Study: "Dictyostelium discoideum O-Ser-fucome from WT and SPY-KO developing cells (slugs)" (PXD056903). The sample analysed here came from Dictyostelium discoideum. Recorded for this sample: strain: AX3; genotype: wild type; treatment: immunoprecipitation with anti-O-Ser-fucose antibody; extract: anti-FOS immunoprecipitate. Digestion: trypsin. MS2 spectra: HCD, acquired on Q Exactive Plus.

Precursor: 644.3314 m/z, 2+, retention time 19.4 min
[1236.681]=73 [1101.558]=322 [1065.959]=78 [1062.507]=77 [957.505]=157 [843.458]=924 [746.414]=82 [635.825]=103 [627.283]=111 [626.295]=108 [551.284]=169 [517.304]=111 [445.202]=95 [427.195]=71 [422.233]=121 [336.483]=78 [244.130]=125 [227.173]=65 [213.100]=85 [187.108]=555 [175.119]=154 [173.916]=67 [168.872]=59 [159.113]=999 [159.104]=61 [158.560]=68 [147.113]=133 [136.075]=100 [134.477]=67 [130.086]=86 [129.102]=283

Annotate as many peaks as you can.
129.102: y1-H2O
130.086: y1-NH3
147.113: y1
159.113: a2
187.108: b2
244.130: b3
422.233: y7(2+)
427.195: b5-H2O
445.202: b5
517.304: y4
551.284: y10(2+)
635.825: prec-NH3(2+)
746.414: y6
843.458: y7
957.505: y8
1101.558: y10

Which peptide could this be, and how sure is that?
1) SVGSNPTQQELK, 0.99

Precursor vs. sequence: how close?
From the calculated m/z, 644.3306, an error of +1.2 ppm follows.